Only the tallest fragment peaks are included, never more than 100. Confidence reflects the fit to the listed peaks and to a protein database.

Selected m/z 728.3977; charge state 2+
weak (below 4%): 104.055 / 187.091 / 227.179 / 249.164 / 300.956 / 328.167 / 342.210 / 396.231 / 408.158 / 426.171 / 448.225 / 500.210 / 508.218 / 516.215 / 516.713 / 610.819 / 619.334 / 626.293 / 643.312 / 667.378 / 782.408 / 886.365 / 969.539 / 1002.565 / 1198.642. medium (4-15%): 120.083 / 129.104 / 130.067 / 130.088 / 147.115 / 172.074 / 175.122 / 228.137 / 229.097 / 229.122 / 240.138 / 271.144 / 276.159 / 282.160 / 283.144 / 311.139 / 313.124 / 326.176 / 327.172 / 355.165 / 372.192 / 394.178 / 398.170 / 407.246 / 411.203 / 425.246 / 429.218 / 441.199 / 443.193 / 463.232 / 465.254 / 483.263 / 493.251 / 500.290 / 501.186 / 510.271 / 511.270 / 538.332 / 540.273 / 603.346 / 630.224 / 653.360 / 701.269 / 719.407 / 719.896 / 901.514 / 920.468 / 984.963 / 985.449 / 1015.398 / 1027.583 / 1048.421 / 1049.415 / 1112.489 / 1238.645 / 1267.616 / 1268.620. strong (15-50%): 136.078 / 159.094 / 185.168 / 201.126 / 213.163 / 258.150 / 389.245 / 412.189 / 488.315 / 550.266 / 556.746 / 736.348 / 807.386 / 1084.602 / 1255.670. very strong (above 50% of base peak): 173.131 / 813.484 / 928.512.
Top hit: SLGNGVDPIDVIEK
Match confidence: confident
Modified residues: none
Formula: C63H106N16O23
Precursor mass error: +13.2 ppm
Intensity explained: 58%
Measured neutral mass: 1454.781 Da
Residues the ladder does not order: S1-L2, P8-I9
Peak annotations: y1-H2O+ 129.104, y1-NH3+ 130.088, y1+ 147.115, internal GN 172.074, a2+ 173.131, internal VI-CO 185.168, b2+ 201.126, internal VI 213.163, internal GNG 229.097, internal ID 229.122, b3-H2O+ 240.138, b3+ 258.150, internal NGV 271.144, y2+ 276.159, internal DPI 326.176, internal GNGV 328.167, internal VIE 342.210, b4-NH3+ 355.165, b4+ 372.192, y3+ 389.245, y7++ 407.246, b5-H2O+ 411.203, b5-NH3+ 412.189, internal VDPI 425.246, b5+ 429.218, y4+ 488.315, b6-H2O+ 510.271, internal PIDVI 538.332, y5+ 603.346, y12-H2O++ 619.334, b7-NH3+ 626.293, b7+ 643.312, internal PIDVIE 667.378, y7+ 813.484, y8+ 928.512, y9+ 1027.583, y10+ 1084.602, y11+ 1198.642, y12-NH3+ 1238.645, y12+ 1255.670

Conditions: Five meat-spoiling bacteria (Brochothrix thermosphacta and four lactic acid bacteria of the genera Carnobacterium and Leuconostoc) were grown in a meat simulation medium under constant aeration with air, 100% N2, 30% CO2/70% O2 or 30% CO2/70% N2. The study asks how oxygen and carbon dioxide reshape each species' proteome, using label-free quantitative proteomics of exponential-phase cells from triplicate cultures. Conditions of this sample: material: bacterial cells; medium: meat simulation medium; time: exponential growth phase. Digestion was done with trypsin. Mass spectrometer Q Exactive HF-X, fragmentation HCD.